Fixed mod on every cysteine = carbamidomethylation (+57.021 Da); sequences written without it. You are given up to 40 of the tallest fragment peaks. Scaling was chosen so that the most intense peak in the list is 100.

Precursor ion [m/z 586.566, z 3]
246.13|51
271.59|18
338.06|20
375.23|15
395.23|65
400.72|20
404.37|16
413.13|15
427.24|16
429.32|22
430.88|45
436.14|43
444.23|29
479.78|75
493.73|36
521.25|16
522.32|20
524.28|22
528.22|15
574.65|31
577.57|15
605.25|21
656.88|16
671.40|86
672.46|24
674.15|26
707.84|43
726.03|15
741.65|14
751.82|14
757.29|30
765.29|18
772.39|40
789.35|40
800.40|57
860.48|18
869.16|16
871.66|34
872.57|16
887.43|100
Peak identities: y2+ +AR 246.13 | y3+ +E 375.23 | y5+ +DD 605.25 | y6+ +S(ph) 772.39 | y7+ +D 887.43 | y7++ 444.23 | y8++ +A 479.78 | b5+ 429.32 | b7+ +IE 671.40 | b8+ +E 800.40 | b8++ 400.72 | b9+ +A 871.66 | b9++ 436.14 | b10++ +D 493.73 | b11++ +S(ph) 577.57 | y7-H3PO4+ 789.35 | y7-H3PO4++ 395.23 | y8-H3PO4+ 860.48 | y8-H3PO4++ 430.88 | b6-H2O+ 524.28 | b9-H2O++ 427.24 | b11-H3PO4++ 528.22 | b14-H3PO4++ 707.84 | b7+ isotope 672.46 | b9+ isotope 872.57
Peptide: GGKGEIEEADS(ph)DDEAR [very high]
Observed mass: 1756.676 Da

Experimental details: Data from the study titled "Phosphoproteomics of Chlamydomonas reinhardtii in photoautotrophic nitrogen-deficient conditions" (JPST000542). Conditions of this sample: organism: Chlamydomonas reinhardtii; material: cells; genotype: tar1-1 mutant; medium: photoautotrophic, nitrogen-deficient, air with 5% CO2. Enzymatic digestion was performed using trypsin. Run on LTQ Orbitrap. The fragment scans are low resolution (about ±0.5 m/z).